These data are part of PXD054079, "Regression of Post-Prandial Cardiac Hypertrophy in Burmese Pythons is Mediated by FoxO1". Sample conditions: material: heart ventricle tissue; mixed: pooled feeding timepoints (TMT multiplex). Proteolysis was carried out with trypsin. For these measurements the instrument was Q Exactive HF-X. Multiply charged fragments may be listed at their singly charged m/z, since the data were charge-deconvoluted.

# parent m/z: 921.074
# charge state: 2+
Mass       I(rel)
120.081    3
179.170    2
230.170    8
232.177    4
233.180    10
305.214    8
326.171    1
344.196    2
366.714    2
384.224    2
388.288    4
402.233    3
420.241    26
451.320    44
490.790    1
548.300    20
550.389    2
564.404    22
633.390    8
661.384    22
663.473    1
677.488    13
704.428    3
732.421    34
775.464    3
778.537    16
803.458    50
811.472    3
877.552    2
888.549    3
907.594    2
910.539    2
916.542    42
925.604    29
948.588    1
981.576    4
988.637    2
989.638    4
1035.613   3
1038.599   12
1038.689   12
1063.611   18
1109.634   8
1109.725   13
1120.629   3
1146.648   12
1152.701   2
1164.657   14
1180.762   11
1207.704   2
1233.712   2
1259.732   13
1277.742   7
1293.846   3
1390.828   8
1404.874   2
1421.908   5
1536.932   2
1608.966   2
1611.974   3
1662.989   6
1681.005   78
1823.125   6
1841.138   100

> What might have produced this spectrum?
#1 (+304.21)-DQLAAIFTLLK(+304.21) [0.99]

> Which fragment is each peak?
120.081,Imm-F
305.214,whole tag
384.224,internal-QLAA
420.241,b1
451.320,y1
548.300,b2
564.404,y2
633.390,a3
661.384,b3
677.488,y3
704.428,a4
732.421,b4
775.464,a5
778.537,y4
803.458,b5
888.549,a6
907.594,y5-H2O
916.542,b6
925.604,y5
1035.613,a7
1038.689,y6
1063.611,b7
1109.725,y7
1146.648,b8-H2O
1164.657,b8
1180.762,y8
1259.732,b9-H2O
1277.742,b9
1293.846,y9
1390.828,b10
1404.874,y10-NH3
1421.908,y10
1841.138,parent

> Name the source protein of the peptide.
Matrix-remodeling-associated protein 7 isoform X1 (MXRA7, A0A9F2WC86), residues 240 to 250.

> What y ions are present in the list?
y1, y2, y3, y4, y5, y6, y7, y8, y9 and y10.